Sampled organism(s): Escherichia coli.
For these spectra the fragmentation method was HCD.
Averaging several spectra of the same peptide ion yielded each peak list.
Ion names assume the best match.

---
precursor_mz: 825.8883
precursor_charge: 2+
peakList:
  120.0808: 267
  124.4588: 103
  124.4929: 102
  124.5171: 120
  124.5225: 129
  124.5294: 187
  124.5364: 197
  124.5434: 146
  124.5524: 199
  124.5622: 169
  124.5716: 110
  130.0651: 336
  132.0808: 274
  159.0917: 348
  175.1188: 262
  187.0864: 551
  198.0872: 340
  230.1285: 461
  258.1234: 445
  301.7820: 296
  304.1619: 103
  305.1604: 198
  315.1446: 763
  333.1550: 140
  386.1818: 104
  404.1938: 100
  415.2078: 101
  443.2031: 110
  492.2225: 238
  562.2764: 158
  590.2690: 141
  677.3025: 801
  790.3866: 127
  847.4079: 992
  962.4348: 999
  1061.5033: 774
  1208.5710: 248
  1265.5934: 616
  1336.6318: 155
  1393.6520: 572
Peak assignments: 175.1188 (y1 +R); 304.1619 (y2 +E); 492.2225 (y4 +GM); 677.3025 (y6 +GQ); 790.3866 (y7 +I); 847.4079 (y8 +G); 962.4348 (y9 +D); 1061.5033 (y10 +V); 1208.5710 (y11 +F); 1265.5934 (y12 +G); 1336.6318 (y13 +A); 1393.6520 (y14 +G); 258.1234 (b2 +AW); 315.1446 (b3 +G); 386.1818 (b4 +A); 443.2031 (b5 +G); 590.2690 (b6 +F); 230.1285 (a2); 415.2078 (a5); 562.2764 (a6); 333.1550 (GAGF internal); 120.0808 (imm F); 159.0917 (imm W)
Sequence: AWGAGFVDGIGQGMER (almost certain, 99%)
Molecular formula: C72H107N21O22S | Calculated mass: 1649.7620 Da | Backbone bonds with an ion: 12 of 15 | Protein match: Protein TraB (traB, P41067) | Order taken from the database: A1-W2, G11-Q12, G13-M14